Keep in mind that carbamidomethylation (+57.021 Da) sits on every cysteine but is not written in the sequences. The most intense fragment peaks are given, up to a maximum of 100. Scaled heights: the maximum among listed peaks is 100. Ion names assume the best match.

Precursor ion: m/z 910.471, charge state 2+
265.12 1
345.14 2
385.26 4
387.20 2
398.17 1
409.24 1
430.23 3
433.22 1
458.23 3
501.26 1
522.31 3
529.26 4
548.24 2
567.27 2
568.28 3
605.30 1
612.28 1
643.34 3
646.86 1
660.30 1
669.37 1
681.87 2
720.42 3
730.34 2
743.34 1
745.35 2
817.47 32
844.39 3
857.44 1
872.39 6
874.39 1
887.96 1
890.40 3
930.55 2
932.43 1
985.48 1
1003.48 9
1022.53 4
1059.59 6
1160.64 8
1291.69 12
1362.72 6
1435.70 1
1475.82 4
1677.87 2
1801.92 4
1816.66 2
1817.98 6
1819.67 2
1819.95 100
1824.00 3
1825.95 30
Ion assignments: 385.26 -> y3 +PIR; 522.31 -> y4 +H; 720.42 -> y6 +PT; 817.47 -> y7 +P; 930.55 -> y8 +L; 1059.59 -> y9 +E; 1160.64 -> y10 +T; 1291.69 -> y11 +M; 1362.72 -> y12 +A; 681.87 -> y12^2+; 1475.82 -> y13 +I; 1677.87 -> y15 +SD; 345.14 -> b4; 458.23 -> b5 +I; 529.26 -> b6 +A; 660.30 -> b7 +M; 890.40 -> b9 +TE; 1003.48 -> b10 +L; 1435.70 -> b14; 743.34 -> b8-H2O; 872.39 -> b9-H2O; 985.48 -> b10-H2O; 430.23 -> a5; 1819.95 -> parent; 409.24 -> internal LPPT; 433.22 -> internal PPTH
Proposed peptides:
1. AASDIAMTELPPTHPIR	near certain, 99%
Intensity explained: 73% | Cleavages seen: 11 of 16 | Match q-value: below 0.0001 | Protein match: 14-3-3 protein epsilon (YWHAE, P62258) | Residues: 154-170 | Protein's organism: Homo sapiens | Neutral mass: 1818.927 Da | Order not shown by the fragments: S3-D4, P12-T13, P15-R17

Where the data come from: The sample was prepared from Homo sapiens. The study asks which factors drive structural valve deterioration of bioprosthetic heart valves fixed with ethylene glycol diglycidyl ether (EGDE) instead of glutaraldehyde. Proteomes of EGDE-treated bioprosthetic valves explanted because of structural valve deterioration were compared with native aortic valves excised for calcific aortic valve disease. enzyme=trypsin. The mass spectrometer used for acquisition was maXis.